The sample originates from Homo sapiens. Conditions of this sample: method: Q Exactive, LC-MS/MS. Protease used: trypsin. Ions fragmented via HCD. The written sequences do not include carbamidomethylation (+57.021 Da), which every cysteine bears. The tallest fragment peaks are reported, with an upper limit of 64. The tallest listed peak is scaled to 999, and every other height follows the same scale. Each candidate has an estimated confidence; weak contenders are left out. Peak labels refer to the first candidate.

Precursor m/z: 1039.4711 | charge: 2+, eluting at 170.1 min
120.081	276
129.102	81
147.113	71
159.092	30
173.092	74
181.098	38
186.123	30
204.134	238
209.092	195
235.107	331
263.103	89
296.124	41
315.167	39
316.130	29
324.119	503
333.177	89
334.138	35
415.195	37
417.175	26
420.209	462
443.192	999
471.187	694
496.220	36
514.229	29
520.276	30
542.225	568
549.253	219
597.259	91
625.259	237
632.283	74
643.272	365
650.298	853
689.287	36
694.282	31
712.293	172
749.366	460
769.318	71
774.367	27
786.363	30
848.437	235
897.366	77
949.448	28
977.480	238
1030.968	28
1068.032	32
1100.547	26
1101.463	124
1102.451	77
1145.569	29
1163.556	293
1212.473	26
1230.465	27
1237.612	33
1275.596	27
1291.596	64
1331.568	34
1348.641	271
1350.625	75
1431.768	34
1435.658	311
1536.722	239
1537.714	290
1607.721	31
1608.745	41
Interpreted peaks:
120.081 → immonium F
129.102 → y1-H2O+
147.113 → y1+
159.092 → immonium W
173.092 → int. AT
181.098 → a2+
186.123 → y2-H2O+
204.134 → y2+
209.092 → b2+
235.107 → int. DF-CO
263.103 → int. DF
296.124 → a3+
315.167 → y3-H2O+
316.130 → int. WE
324.119 → b3+
333.177 → y3+
334.138 → int. DFA
415.195 → int. WEV
420.209 → y4+
443.192 → a4+
471.187 → b4+
514.229 → a5+
542.225 → b5+
549.253 → y5+
625.259 → b6-H2O+
632.283 → y6-H2O+
643.272 → b6+
650.298 → y6+
712.293 → b7-H2O+
749.366 → y7+
769.318 → b8-H2O+
848.437 → y8+
897.366 → b9-H2O+
977.480 → y9+
1101.463 → b10+
1163.556 → y10+
1348.641 → y12+
1435.658 → y13+
1536.722 → y14+
1537.714 → y14+ iso1
Proposed sequence: (pyro)-QPDFATSGQWEVVTESEGK - 0.99
Formula: C91H132N22O34; Share of listed intensity explained: 91%; Bond coverage: 16 of 18; Protein: Flavin-containing monooxygenase 5 (FMO5, P49326); Residues: 117-135; Species: Homo sapiens; Neutral mass: 2076.928 Da; Residues the ladder does not order: Q1-P2, G8-Q9